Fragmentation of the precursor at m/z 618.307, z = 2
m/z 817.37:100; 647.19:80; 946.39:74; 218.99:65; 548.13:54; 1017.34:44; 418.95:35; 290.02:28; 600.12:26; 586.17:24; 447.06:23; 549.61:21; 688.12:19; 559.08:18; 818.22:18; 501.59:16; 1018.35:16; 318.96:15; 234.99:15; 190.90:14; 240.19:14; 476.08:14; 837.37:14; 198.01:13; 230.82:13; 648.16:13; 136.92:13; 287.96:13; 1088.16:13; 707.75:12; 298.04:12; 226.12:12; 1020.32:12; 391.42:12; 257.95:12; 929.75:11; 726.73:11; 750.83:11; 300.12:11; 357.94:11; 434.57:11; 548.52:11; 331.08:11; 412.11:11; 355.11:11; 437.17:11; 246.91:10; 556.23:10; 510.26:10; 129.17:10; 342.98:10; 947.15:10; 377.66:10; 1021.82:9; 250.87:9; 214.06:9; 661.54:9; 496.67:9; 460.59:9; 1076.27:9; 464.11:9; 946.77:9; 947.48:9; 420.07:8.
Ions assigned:
y3 318.96
y5 447.06
y6 548.13
y7 647.19
y9 817.37
y10 946.39
y11 1017.34
b2 218.99
b3 290.02
b4 418.95
b5 476.08
b7 688.12
y2-H2O 214.06
a2 190.90
b4 isotope 420.07
y7 isotope 648.16
y9 isotope 818.22
y11 isotope 1018.35
Call: M[+15.9949]AAEGLVTGASGR
P(correct): 0.99
Theoretical neutral mass: 1234.5976 Da; Intensity explained: 53%; Bond coverage: 8 of 12; Protein match: Selenide, water dikinase (selD, Q0K4H9); Position in protein: 267-279; Organism: Cupriavidus necator; Precursor neutral mass: 1234.599 Da

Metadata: The sample is from Cupriavidus necator H16. Recorded for this sample: strain: H16 (ATCC 17699); material: cell pellet; medium: defined minimal medium DSM 55 modified. Proteolysis was carried out with trypsin. Mass spectrometer used: Orbitrap Fusion Lumos. Low-resolution MS/MS; allow 0.5 m/z on fragment masses.